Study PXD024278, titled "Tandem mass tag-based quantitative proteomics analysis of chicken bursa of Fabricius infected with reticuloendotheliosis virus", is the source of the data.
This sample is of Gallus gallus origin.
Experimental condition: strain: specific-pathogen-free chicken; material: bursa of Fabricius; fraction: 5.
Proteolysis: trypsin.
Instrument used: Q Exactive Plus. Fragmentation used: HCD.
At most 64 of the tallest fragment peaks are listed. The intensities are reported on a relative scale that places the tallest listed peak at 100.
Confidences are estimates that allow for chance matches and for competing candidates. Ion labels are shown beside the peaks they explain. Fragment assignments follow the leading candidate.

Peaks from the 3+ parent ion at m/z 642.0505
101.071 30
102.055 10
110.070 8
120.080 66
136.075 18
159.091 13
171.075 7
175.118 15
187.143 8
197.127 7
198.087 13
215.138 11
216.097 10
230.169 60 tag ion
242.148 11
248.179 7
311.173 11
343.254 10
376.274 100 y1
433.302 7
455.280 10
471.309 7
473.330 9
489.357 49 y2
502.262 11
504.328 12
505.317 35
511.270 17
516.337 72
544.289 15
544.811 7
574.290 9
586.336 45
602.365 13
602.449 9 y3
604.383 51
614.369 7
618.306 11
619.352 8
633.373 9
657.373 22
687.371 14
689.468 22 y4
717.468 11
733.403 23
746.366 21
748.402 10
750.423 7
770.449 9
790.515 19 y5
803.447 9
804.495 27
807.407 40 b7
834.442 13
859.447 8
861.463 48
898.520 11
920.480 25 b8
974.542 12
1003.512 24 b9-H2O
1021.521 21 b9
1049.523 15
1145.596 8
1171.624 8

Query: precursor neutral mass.
1923.130 Da. Working: subtract the proton mass 1.00728 from the m/z, then multiply by 3.

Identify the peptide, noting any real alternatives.
(tmt)-TTSSSGGLTITSLLK(tmt) (prob. 99%)

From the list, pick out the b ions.
b7, b8 and b9.

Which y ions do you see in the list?
y1, y2, y3, y4 and y5.

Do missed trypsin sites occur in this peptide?
No site was missed.

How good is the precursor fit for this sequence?
The calculated m/z comes out at 642.0504, for an error of +0.1 ppm.